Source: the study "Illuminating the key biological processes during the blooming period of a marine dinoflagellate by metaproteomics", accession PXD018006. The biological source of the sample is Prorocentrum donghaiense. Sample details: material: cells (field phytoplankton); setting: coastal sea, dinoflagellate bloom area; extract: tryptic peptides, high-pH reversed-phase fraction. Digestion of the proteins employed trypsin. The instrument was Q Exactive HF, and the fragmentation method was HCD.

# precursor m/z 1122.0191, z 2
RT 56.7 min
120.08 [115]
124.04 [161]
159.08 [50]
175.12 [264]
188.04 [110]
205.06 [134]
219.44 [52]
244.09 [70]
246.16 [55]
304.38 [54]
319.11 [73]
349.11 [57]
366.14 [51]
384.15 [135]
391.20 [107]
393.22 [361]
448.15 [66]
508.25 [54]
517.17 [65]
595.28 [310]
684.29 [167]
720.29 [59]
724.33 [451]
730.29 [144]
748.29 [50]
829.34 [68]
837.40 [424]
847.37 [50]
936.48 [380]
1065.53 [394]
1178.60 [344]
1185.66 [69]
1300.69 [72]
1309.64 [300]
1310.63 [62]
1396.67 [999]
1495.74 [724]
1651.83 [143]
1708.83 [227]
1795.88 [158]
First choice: GM(ox)GGESGGVIGM(ox)LEVIESDFAR
How sure: very strong, 99%
Lower-ranked matches: n/a
Modified residues: oxidation on M2 and oxidation on M12
Formula: C93H151N25O35S2
Error: -0.4 ppm
Matched intensity: 70%
Bonds covered: 16 of 21
Stretches of unproven order: G1-M2, G8-V9, I10-M12
What each peak is:
120.08 immonium F
175.12 y1
205.06 b2
244.09 GGE internal
246.16 y2
319.11 b4
384.15 b5-CH4SO
393.22 y3
448.15 b5
508.25 y4
517.17 b6-H2O
595.28 y5
684.29 b9-CH4SO
720.29 a9
724.33 y6
730.29 b9-H2O
748.29 b9
837.40 y7
936.48 y8
1065.53 y9
1178.60 y10
1495.74 y13
1651.83 y15
1708.83 y16
1795.88 y17